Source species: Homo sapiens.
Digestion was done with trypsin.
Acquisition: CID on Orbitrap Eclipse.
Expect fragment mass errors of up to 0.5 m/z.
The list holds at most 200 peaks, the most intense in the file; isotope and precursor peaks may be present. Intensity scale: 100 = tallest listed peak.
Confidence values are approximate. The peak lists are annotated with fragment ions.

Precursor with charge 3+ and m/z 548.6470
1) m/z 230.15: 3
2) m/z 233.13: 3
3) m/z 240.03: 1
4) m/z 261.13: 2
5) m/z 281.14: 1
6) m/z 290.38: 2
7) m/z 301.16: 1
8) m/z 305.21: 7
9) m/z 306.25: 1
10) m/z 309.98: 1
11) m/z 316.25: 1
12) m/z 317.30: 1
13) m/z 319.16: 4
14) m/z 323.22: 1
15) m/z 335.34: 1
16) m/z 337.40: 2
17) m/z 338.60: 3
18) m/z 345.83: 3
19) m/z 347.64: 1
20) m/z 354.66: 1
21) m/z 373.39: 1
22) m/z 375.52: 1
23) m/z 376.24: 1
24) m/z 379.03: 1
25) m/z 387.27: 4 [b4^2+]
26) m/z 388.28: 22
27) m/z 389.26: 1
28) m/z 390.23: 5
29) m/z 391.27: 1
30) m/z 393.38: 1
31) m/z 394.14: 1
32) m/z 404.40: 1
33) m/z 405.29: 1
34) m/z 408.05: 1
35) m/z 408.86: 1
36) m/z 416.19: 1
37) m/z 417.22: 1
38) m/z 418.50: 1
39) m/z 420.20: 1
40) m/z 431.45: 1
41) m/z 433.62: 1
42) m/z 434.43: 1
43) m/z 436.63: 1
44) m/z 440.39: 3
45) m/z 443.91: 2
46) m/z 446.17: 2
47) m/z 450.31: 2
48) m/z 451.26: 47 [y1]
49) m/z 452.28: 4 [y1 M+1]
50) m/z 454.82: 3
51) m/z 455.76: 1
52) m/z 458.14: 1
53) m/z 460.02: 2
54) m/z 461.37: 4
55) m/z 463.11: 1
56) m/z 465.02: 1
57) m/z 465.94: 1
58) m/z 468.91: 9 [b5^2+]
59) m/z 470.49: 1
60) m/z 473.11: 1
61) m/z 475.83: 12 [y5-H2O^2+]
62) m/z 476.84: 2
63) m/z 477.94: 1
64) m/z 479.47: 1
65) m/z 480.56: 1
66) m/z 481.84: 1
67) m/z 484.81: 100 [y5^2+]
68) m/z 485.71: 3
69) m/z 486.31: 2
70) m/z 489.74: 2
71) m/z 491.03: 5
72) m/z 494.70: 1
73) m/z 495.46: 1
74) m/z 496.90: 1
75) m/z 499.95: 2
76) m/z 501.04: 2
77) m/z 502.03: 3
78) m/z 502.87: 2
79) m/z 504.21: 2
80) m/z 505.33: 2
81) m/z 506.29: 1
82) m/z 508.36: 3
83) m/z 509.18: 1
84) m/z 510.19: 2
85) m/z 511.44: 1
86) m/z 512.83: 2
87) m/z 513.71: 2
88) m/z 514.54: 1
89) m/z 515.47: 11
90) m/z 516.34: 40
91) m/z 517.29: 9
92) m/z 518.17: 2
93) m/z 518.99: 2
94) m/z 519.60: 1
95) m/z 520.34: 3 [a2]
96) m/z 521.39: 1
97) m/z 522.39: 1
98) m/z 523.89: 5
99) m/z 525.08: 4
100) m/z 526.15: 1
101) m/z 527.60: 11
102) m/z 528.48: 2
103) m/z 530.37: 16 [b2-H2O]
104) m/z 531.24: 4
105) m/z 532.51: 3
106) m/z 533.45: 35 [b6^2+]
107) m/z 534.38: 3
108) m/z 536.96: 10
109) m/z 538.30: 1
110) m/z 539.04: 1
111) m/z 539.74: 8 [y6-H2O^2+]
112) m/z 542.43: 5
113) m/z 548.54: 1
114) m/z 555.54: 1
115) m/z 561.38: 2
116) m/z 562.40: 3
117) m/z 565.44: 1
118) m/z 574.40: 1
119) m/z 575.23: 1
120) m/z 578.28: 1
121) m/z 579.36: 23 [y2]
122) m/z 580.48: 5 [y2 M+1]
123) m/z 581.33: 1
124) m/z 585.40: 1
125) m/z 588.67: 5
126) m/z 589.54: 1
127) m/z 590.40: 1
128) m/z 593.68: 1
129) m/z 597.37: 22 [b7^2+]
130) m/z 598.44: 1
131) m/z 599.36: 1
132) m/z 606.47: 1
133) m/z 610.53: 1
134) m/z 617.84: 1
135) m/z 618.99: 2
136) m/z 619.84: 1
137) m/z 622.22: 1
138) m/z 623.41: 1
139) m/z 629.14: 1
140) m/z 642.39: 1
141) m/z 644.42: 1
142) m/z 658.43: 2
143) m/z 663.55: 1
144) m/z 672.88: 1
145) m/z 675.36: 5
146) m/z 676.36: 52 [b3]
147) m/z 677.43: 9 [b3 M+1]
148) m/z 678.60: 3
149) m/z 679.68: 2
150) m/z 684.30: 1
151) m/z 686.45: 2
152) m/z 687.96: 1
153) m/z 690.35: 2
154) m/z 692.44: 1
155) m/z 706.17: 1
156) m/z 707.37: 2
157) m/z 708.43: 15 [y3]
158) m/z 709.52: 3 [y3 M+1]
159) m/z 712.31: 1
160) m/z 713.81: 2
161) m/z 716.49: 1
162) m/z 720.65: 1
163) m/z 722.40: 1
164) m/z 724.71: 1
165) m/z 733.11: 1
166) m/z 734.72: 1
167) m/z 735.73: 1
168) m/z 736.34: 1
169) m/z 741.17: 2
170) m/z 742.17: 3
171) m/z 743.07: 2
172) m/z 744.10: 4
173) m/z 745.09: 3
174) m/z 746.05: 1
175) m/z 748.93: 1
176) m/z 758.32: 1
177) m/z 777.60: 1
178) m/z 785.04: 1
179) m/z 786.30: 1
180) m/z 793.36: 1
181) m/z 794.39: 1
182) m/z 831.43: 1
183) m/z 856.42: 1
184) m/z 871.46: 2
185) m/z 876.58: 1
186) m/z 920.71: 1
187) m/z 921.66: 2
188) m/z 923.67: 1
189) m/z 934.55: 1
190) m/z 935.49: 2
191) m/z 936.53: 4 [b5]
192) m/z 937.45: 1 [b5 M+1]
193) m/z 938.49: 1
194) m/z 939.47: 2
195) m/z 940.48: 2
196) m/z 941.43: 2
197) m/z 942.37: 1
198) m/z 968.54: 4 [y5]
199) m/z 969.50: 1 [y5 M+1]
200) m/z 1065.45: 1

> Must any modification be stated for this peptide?
Yes. Modification entry: a TMTpro tag on K2 and a TMTpro tag on K8.

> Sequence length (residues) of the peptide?
The peptide is 8 residues long.

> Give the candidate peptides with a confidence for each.
DK[TMTpro]QPYEQK[TMTpro] - confident

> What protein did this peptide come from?
High mobility group protein B2 (HMGB2, P26583), residues 140 to 147.